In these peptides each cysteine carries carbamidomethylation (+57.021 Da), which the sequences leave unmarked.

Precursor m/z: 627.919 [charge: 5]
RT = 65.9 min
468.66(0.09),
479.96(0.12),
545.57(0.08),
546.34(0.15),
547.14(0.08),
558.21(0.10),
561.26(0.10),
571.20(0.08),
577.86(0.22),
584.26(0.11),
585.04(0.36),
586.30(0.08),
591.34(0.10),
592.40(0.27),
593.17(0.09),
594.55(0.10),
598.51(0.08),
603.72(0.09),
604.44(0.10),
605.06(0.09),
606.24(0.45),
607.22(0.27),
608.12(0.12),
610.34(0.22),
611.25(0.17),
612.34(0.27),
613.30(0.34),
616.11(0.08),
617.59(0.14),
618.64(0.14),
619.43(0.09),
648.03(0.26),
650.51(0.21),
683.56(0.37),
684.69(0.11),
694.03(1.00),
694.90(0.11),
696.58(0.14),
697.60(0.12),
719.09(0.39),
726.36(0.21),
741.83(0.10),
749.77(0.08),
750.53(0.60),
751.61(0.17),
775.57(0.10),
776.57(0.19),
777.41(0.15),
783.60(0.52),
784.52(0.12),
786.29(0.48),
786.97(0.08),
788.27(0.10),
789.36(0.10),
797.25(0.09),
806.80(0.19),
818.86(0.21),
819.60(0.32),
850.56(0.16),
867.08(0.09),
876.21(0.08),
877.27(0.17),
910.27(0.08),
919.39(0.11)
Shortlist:
  MISQALVASHNAAAAEALSMAHALGIEDQSK (0.90)
Theoretical neutral mass: 3134.5489 Da
Source protein: Dehydrogenase-like protein (Tb03.27F10.410, Q57WY0)
Position in protein: 190-220
Protein's organism: Trypanosoma brucei
Order not fixed by the main ion series: M1-A14, L18-I26, E27-K31
Matched peaks: 606.24 is y5; 750.53 is y14 2+; 786.29 is y15 2+; 850.56 is y16 2+; 683.56 is b14 2+; 783.60 is b16 2+; 818.86 is b17 2+; 585.04 is y11 2+ or y17-H2O 3+; 719.09 is b15 2+ or y6

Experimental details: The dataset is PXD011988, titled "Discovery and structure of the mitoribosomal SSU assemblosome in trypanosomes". The sample material stems from Trypanosoma brucei brucei TREU927. Digestion enzyme: trypsin. The experiment used LTQ Orbitrap Elite as its mass spectrometer. Expect fragment mass errors of up to 0.5 m/z.